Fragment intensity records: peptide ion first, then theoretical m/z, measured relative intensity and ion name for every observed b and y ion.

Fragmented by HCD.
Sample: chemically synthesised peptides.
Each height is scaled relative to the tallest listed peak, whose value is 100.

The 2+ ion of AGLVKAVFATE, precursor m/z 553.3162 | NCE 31
129.07	3	b2
148.06	73	y1
242.15	28	b3
249.11	100	y2
320.15	6	y3
341.22	13	b4
393.75	3	b8++
429.27	2	b9++
467.21	4	y4
469.31	5	b5
479.79	6	b10++
540.35	18	b6
639.42	29	b7
765.41	8	y7
786.49	28	b8
857.52	38	b9
864.48	6	y8
958.57	8	b10

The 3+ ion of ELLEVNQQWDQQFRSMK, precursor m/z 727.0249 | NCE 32
147.11	12	y1
243.13	100	b2
278.15	5	y2
356.22	7	b3
365.19	11	y3
462.74	4	y7++
485.26	4	b4
520.25	3	y8++
521.29	13	y4
613.29	11	y9++
668.35	18	y5
677.32	13	y10++
741.35	14	y11++
796.41	14	y6
798.37	63	y12++
847.91	61	y13++
912.43	51	y14++
924.47	33	y7
951.46	4	b15++
968.97	42	y15++
1025.51	2	y16++
1039.50	23	y8
1225.58	32	y9
1353.64	13	y10
1481.70	4	y11
1595.74	2	y12

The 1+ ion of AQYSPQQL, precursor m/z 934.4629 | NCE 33
200.10	38	b2
260.16	33	y2
363.17	11	b3
388.22	8	y3
450.20	9	b4
485.27	100	y4
572.30	16	y5
675.31	4	b6
803.37	3	b7

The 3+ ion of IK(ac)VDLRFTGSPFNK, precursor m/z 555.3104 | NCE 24
147.11	2	y1
261.16	2	y2
284.20	25	b2
383.27	3	b3
384.24	1	b6++
498.29	12	b4
505.28	2	y4
508.30	2	b8++
527.28	1	y9++
580.33	3	b10++
583.82	63	y10++
628.85	1	b11++
641.33	17	y11++
649.33	4	y6
690.87	100	y12++
702.39	1	b12++
759.41	1	b13++
775.92	38	y13++
897.45	1	y8
1159.65	2	b10

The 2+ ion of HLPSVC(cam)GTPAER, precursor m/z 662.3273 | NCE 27
175.12	2	y1
251.15	72	b2
472.25	2	y4
537.26	16	y10++
593.80	7	y11++
630.32	2	y6
790.35	4	y7
889.42	2	y8
976.45	2	y9
1073.50	100	y10
1186.59	2	y11

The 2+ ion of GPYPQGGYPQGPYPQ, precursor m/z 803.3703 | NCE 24
147.08	6	y1
155.08	2	b2
244.13	100	y2
318.14	4	b3
407.19	3	y3
415.20	9	b4
504.25	4	y4
543.26	46	b5
561.27	11	y5
600.28	100	b6
657.30	87	b7
786.38	37	y7
820.36	26	b8
949.44	2	y8
1045.47	12	b10
1063.48	2	y10
1102.50	6	b11
1288.60	4	y12
1362.61	42	b13

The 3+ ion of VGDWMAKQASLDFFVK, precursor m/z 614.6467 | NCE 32
147.11	27	y1
157.10	22	b2
197.13	3	y3++
246.18	19	y2
272.12	24	b3
393.25	16	y3
458.20	5	b4
540.32	32	y4
589.24	5	b5
591.83	16	y10++
627.35	22	y11++
655.34	35	y5
660.28	8	b6
692.87	35	y12++
768.43	24	y6
785.91	30	y13++
788.38	5	b7
843.42	27	y14++
848.41	89	b15++
855.46	49	y7
871.93	100	y15++
916.43	5	b8
926.50	38	y8
987.47	3	b9
1054.56	32	y9
1182.65	16	y10
1253.69	14	y11
1449.68	3	b13
1596.75	3	b14

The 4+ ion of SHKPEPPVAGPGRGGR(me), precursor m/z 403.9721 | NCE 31
225.10	24	b2
225.63	2	b4++
290.15	1	b5++
307.18	3	y6++
313.18	9	y10+++
335.69	11	y7++
338.67	17	b6++
345.53	16	y11+++
353.19	6	b3
371.21	60	y8++
387.20	9	b7++
420.74	33	y9++
436.73	1	b8++
450.25	3	b4
463.60	1	y14+++
469.27	100	y10++
509.28	2	y15+++
517.80	17	y11++
579.29	7	b5
582.32	1	y12++
630.84	3	y13++
670.37	1	y7
676.34	3	b6
741.41	2	y8

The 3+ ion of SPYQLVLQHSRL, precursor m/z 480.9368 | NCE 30
185.09	48	b2
256.65	18	y4++
288.20	6	y2
320.68	12	y5++
348.16	15	b3
375.24	37	y3
377.22	37	y6++
426.76	31	y7++
476.21	14	b4
483.30	58	y8++
512.29	92	y4
547.33	46	y9++
589.30	20	b5
628.86	100	y10++
640.35	72	y5
677.39	15	y11++
688.37	15	b6
753.44	77	y6
852.51	48	y7
965.59	35	y8

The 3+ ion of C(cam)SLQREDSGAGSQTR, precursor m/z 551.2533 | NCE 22
248.07	14	b2
445.20	29	b7++
488.71	29	b8++
489.21	14	b4
491.26	14	y4
517.22	29	b9++
548.28	100	y5
552.74	57	b10++
582.27	29	y11++
619.32	14	y6
646.30	29	y12++
676.34	29	y7
702.84	57	y13++
746.36	14	y14++
763.37	14	y8

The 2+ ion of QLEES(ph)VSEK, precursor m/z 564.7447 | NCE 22
147.11	39	y1
242.15	34	b2
276.16	21	y2
363.19	100	y3
444.17	47	y7++
462.26	23	y4
629.25	73	y5
758.30	53	y6
887.34	53	y7

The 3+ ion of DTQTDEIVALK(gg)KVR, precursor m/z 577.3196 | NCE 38
175.12	17	y1
217.08	36	b2
274.19	12	y2
322.71	5	y4++
345.14	3	b3
379.26	10	y5++
402.28	18	y3
414.77	17	y6++
446.19	2	b4
464.31	19	y7++
520.85	11	y8++
585.37	7	y9++
642.89	8	y10++
644.42	38	y4
693.41	16	y11++
757.50	39	y5
828.54	100	y6
927.61	71	y7
1040.69	16	y8
1169.74	6	y9
1284.76	7	y10
1385.81	1	y11